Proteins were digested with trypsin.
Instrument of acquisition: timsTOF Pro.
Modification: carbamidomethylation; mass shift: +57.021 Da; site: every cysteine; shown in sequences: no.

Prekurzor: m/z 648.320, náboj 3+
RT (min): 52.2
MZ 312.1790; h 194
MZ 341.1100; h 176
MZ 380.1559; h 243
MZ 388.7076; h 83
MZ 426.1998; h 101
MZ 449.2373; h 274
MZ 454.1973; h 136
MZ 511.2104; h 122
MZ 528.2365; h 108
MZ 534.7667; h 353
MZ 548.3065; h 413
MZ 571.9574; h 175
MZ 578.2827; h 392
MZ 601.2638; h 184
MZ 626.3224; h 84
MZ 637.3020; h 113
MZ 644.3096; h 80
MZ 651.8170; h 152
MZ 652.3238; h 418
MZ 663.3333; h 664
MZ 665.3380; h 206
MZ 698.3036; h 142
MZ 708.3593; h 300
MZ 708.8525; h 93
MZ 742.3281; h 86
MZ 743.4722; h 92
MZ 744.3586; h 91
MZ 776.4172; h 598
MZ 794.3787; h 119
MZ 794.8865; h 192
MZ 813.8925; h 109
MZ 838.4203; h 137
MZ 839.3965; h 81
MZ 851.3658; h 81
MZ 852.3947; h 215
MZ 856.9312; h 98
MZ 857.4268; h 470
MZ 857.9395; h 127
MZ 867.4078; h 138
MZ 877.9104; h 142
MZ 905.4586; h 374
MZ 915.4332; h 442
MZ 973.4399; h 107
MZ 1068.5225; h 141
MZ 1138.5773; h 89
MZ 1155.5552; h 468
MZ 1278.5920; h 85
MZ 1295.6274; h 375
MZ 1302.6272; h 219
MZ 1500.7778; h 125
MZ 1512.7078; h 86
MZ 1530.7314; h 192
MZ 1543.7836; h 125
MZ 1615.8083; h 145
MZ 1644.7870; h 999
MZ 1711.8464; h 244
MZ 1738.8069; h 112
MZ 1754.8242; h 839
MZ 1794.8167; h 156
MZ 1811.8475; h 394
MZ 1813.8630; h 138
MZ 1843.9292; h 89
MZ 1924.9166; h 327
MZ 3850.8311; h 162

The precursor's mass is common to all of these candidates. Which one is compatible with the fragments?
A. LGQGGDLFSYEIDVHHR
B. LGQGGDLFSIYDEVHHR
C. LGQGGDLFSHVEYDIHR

LGQGGDLFSYEIDVHHR, listed as A. The number of matched b and y ions is 19 for A, 15 for B and 13 for C.

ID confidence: very high
Ions assigned: 1644.7870 y14, 1754.8242 y15-18, 663.3333 y5, 776.4172 y6, 857.4268 b9-18, 1155.5552 y9, 915.4332 y16^2, 548.3065 y4, 1811.8475 y16-18, 578.2827 y9^2, 905.4586 y7, 534.7667 y8^2, 708.3593 y11^2, 449.2373 y3, 1302.6272 y10, 312.1790 y2, 1530.7314 y12, 794.8865 y13^2 13C, 651.8170 y10^2, 877.9104 y15-18^2, 1068.5225 y8, 511.2104 b6-17, 794.3787 y13^2, 813.8925 y14-18^2, 528.2365 b6, 1512.7078 y12-18, 388.7076 y6^2